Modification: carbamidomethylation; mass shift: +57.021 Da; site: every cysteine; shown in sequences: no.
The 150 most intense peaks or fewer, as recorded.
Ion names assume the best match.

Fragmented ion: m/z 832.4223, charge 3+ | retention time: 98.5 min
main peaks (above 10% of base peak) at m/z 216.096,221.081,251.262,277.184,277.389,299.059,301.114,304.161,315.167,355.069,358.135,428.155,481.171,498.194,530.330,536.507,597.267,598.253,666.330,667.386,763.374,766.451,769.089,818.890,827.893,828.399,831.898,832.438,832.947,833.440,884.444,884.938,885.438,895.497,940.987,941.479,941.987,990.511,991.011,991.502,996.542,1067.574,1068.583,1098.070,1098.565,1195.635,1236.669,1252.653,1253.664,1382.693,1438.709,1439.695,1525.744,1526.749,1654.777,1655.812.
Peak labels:
| m/z | ion |
|---|---|
| 304.16 | y2+ |
| 530.33 | y4+ |
| 667.39 | y5+ |
| 766.45 | y6+ |
| 895.50 | y7+ |
| 996.54 | y8+ |
| 1067.57 | y9+ |
| 1195.64 | y11+ |
| 1252.65 | y12+ |
| 1438.71 | y14+ |
| 1525.74 | y15+ |
| 763.37 | y15++ |
| 1654.78 | y16+ |
| 827.89 | y16++ |
| 884.44 | y17++ |
| 940.99 | y18++ |
| 990.51 | y19++ |
| 1098.07 | y22++ |
| 301.11 | b3+ |
| 358.14 | b4+ |
| 818.89 | y16-H2O++ |
| 498.19 | b6-H2O+ |
| 597.27 | b7-H2O+ |
| 598.25 | b7-NH3+ |
| 216.10 | GSA internal |
| 315.17 | GSAV internal |
| 828.40 | y16++ isotope |
| 884.94 | y17++ isotope |
| 885.44 | y17++ 2nd isotope |
| 991.01 | y19++ isotope |
| 1068.58 | y9+ isotope |
| 1098.57 | y22++ isotope |
| 1253.66 | y12+ isotope |
| 1526.75 | y15+ isotope |
Match: DGQGSAVILESGEGGAATEVHLIER 90%
Mods: none | Precursor error: +6.1 ppm | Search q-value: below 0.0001 | Protein: Hydroquinone-specific extradiol dioxygenase (BATR1942_04115, A0ABN3Z886) | Organism: Bacillus atrophaeus

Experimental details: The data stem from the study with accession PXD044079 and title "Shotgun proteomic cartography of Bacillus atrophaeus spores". Sample source (organism): Bacillus atrophaeus ATCC 9372. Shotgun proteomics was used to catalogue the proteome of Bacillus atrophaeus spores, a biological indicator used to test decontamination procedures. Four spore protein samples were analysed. Conditions of this sample: strain: ATCC 9372; material: spores; extract: SDS-PAGE single band, trypsin digest. Digestion protease: trypsin. Spectrometer: Q Exactive HF.